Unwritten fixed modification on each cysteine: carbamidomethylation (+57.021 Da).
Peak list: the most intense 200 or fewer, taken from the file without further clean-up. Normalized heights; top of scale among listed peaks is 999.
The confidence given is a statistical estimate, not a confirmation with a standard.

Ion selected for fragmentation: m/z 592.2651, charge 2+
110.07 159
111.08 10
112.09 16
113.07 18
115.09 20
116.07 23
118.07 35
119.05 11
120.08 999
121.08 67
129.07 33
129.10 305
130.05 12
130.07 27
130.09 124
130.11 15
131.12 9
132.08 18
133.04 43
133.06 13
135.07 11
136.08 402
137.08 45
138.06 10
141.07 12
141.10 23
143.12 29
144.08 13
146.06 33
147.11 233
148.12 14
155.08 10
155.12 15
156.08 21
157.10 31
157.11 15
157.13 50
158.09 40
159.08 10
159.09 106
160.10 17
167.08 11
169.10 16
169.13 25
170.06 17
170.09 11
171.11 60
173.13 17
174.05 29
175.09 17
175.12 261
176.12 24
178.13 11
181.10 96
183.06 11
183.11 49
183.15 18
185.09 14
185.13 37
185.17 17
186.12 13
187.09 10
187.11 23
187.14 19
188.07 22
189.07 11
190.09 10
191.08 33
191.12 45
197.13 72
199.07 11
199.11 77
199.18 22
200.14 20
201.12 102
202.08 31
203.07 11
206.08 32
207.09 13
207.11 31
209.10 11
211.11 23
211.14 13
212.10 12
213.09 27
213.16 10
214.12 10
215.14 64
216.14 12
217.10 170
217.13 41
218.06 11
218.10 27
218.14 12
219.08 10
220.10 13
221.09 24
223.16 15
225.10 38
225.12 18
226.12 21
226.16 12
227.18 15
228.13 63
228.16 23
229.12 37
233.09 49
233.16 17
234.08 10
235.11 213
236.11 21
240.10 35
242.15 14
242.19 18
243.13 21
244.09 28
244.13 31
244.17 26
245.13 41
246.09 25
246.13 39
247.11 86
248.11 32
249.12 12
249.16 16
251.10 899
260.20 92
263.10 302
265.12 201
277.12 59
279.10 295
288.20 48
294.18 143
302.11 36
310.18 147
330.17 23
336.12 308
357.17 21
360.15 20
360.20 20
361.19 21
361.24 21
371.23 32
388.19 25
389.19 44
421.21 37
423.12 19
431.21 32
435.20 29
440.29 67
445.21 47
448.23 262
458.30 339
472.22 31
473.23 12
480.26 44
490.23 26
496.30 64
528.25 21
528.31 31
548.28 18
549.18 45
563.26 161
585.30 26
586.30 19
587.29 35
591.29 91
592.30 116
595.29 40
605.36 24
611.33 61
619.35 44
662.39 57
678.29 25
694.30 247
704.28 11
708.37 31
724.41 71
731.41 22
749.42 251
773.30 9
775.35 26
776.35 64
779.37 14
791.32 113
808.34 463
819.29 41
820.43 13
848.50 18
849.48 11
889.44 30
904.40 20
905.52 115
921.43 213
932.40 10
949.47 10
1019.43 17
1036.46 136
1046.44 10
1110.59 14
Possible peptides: {"FDINMDCLR": "almost certain"}
PTMs: only the fixed ones
Chemical formula: C49H78N14O16S2
Backbone bonds with an ion: 8 of 8
Organism: Spodoptera frugiperda
Stretches of unproven order: none
Interpreted peaks: 175.12: y(1), 288.20: y(2), 448.23: y(3), 563.26: y(4), 694.30: y(5), 808.34: y(6), 921.43: y(7), 1036.46: y(8), 263.10: b(2), 490.23: b(4), 157.11: y(1)-H2O, 158.09: y(1)-NH3, 431.21: y(3)-NH3, 791.32: y(6)-NH3, 904.40: y(7)-NH3, 1019.43: y(8)-NH3, 472.22: b(4)-H2O, 235.11: a(2), 112.09: imm. R-NH3, 120.08: imm. F, 133.04: imm. C(cam), 121.08: imm. F+i, 176.12: y(1)+i, 236.11: a(2)+i

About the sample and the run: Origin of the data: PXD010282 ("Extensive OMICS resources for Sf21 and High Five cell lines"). Species in the dataset: Spodoptera frugiperda and Trichoplusia ni. Conditions of this sample: strain: Sf21; material: cells; extract: tryptic peptides, high pH reversed-phase prefractionated; method: MaxQuant Andromeda peak list, HCD FTMS. Enzyme used for proteolysis: trypsin. Fragment m/z values are singly charged equivalents where a charge could be assigned, and as recorded otherwise.